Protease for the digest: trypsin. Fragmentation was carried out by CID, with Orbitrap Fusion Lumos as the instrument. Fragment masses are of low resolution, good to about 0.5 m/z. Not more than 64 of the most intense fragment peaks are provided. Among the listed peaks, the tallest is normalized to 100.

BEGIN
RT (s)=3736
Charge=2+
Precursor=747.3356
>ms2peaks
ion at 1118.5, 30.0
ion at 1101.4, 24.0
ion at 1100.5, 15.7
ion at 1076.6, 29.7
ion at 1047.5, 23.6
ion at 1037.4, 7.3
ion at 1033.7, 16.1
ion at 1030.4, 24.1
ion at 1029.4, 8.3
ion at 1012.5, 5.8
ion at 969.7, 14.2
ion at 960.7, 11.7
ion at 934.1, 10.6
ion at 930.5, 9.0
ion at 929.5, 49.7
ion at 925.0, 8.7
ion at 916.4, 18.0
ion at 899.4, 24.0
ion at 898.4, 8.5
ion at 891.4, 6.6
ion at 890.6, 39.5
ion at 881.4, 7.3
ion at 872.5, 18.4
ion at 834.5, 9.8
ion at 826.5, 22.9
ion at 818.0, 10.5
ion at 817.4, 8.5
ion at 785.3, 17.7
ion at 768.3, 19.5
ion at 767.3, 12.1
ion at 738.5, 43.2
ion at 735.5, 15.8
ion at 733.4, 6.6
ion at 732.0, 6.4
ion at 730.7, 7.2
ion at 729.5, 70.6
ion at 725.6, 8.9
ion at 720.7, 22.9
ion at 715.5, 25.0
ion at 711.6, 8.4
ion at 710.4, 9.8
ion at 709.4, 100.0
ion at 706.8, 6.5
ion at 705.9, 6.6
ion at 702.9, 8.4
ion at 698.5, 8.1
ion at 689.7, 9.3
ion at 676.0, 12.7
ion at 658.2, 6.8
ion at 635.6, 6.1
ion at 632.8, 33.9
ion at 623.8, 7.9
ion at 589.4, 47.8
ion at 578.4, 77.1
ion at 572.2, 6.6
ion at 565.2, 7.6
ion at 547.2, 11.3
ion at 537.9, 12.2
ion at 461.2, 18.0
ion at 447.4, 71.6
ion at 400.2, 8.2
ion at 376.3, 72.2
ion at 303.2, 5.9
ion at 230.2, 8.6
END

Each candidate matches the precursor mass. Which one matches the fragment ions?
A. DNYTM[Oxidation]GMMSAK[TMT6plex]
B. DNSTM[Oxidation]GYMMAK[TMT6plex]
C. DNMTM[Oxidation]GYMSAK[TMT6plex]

Best fit: B

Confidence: confident
Ions assigned: 230.2 = b2; 376.3 = y1; 400.2 = b4-H2O; 447.4 = y2; 547.2 = b5-H2O; 565.2 = b5; 578.4 = y3; 589.4 = y8²⁺; 623.8 = y9-H2O²⁺; 632.8 = y9²⁺; 709.4 = y4; 710.4 = y4 M+1; 738.5 = prec-H2O²⁺; 767.3 = b7-H2O; 768.3 = b7-NH3; 785.3 = b7; 872.5 = y5; 898.4 = b8-H2O; 899.4 = b8-NH3; 916.4 = b8; 929.5 = y6; 930.5 = y6 M+1; 1029.4 = b9-H2O; 1030.4 = b9-NH3; 1047.5 = b9; 1076.6 = y7; 1100.5 = b10-H2O; 1101.4 = b10-NH3; 1118.5 = b10